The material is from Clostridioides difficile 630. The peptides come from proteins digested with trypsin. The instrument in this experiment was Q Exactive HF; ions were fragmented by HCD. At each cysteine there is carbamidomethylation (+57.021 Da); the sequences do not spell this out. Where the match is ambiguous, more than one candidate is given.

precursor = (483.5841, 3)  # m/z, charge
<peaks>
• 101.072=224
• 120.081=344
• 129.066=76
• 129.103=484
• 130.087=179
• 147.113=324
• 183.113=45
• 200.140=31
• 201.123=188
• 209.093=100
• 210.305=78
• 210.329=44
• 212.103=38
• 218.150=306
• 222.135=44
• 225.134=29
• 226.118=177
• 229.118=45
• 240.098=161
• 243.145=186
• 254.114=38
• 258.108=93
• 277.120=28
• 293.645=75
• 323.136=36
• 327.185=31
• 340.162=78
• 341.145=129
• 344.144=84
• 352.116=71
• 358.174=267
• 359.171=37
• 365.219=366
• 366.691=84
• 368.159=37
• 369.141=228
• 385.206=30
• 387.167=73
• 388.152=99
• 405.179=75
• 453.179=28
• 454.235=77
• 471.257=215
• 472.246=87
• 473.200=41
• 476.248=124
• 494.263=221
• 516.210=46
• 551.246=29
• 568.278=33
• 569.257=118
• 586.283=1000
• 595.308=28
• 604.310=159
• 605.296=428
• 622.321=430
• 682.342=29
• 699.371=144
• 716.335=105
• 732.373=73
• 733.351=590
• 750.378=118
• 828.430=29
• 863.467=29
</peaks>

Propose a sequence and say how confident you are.
NKDIDLQQEFAK, very high, 99%

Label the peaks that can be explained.
y1+ +K: 147.113
y2+ +A: 218.150
y3+ +F: 365.219
y3++: 183.113
y4+ +E: 494.263
y5+ +Q: 622.321
y6+ +Q: 750.378
y7+ +L: 863.467
b2+ +NK: 243.145
b3+ +D: 358.174
b4+ +I: 471.257
b5+ +D: 586.283
b5++: 293.645
b6+ +L: 699.371
y1-H2O+: 129.103
y1-NH3+: 130.087
y2-H2O+: 200.140
y2-NH3+: 201.123
y4-H2O+: 476.248
y5-H2O+: 604.310
y5-NH3+: 605.296
y6-H2O+: 732.373
y6-NH3+: 733.351
y6-H2O++: 366.691
b2-H2O+: 225.134
b2-NH3+: 226.118
b3-H2O+: 340.162
b3-NH3+: 341.145
b4-NH3+: 454.235
b5-H2O+: 568.278
b5-NH3+: 569.257
b6-NH3+: 682.342
internal-DI: 229.118
internal-QE-H2O: 240.098
internal-QE: 258.108
internal-EF: 277.120
internal-DID: 344.144
internal-QEF-H2O: 387.167
internal-QEF: 405.179
Imm-Q: 101.072
Imm-F: 120.081

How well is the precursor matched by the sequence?
Calculation gives m/z 483.5842, hence an error of -0.2 ppm.

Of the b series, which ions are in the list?
b2, b3, b4, b5 and b6.

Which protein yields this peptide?
Pyridoxal phosphate-dependent transferase (CD630_25020, Q182I8), residues 313 to 324.

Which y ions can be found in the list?
y1, y2, y3, y4, y5, y6 and y7.